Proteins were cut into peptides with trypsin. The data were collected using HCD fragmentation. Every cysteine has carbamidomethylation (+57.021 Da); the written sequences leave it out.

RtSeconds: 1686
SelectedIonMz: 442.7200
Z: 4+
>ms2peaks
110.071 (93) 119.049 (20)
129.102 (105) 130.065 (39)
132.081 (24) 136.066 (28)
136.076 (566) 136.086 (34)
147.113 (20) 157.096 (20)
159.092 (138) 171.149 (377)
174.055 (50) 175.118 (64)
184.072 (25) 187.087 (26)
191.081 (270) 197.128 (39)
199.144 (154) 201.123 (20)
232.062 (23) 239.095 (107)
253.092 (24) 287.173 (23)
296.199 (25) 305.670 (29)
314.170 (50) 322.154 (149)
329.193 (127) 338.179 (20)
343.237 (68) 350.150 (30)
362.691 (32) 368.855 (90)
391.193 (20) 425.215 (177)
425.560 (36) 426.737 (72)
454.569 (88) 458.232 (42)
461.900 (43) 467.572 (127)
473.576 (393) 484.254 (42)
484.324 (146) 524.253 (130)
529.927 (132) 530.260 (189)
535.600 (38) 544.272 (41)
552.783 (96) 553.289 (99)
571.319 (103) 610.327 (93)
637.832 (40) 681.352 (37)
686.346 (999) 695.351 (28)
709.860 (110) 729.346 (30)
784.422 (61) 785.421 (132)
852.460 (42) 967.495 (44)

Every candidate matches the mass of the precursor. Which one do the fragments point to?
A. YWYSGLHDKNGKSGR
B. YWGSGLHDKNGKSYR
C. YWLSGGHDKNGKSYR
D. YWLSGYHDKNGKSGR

Option B, YWGSGLHDKNGKSYR. The counts of b and y ions that match are 5 for A, 20 for B, 16 for C and 5 for D.

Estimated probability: 0.99
Fragment matches: 110.071 Imm-H | 136.076 Imm-Y | 159.092 Imm-W | 175.118 y1 | 305.670 y5²⁺ | 322.154 a2 | 338.179 y2 | 350.150 b2 | 362.691 y6²⁺ | 368.855 y9³⁺ | 425.215 y3 | 425.560 y11³⁺ | 426.737 y7²⁺ | 454.569 y12³⁺ | 473.576 y13³⁺ | 484.254 y8²⁺ | 535.600 y14³⁺ | 544.272 y9-NH3²⁺ | 552.783 y9²⁺ | 553.289 y9²⁺ M+1 | 610.327 y5 | 637.832 y11²⁺ | 681.352 y12²⁺ | 709.860 y13²⁺ | 852.460 y7 | 967.495 y8